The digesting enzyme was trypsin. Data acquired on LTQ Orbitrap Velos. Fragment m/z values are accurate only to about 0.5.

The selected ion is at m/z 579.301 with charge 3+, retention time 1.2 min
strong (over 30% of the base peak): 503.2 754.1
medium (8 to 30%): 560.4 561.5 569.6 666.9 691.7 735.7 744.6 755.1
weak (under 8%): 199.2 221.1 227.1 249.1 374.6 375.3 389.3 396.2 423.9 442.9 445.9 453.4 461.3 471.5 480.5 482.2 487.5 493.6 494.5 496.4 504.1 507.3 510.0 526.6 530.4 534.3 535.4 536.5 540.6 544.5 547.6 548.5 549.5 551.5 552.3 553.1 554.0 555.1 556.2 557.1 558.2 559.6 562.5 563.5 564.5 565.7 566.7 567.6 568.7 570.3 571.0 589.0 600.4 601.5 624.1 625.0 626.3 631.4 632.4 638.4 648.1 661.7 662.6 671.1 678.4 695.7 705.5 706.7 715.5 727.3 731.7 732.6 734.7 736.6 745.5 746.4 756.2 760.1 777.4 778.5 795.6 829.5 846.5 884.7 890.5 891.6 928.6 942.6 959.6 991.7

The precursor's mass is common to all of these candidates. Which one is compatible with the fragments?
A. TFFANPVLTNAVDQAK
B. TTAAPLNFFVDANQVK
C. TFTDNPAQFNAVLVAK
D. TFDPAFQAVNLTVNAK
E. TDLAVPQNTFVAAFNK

A, which is TFFANPVLTNAVDQAK. How many b and y ions does each candidate match? 16 for A, 6 for B, 4 for C, 4 for D and 2 for E.

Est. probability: 0.99
Annotated peaks: 461.3 (y4) | 560.4 (y5) | 631.4 (y6) | 846.5 (y8) | 423.9 (y8(2+)) | 959.6 (y9) | 480.5 (y9(2+)) | 744.6 (y14(2+)) | 249.1 (b2) | 777.4 (b7) | 890.5 (b8) | 445.9 (b8(2+)) | 496.4 (b9(2+)) | 589.0 (b11(2+)) | 638.4 (b12(2+)) | 760.1 (b14(2+)) | 795.6 (b15(2+)) | 569.6 (y11-H2O(2+)) | 735.7 (y14-H2O(2+)) | 221.1 (a2) | 632.4 (y6 M+1) | 778.5 (b7 M+1) | 891.6 (b8 M+1)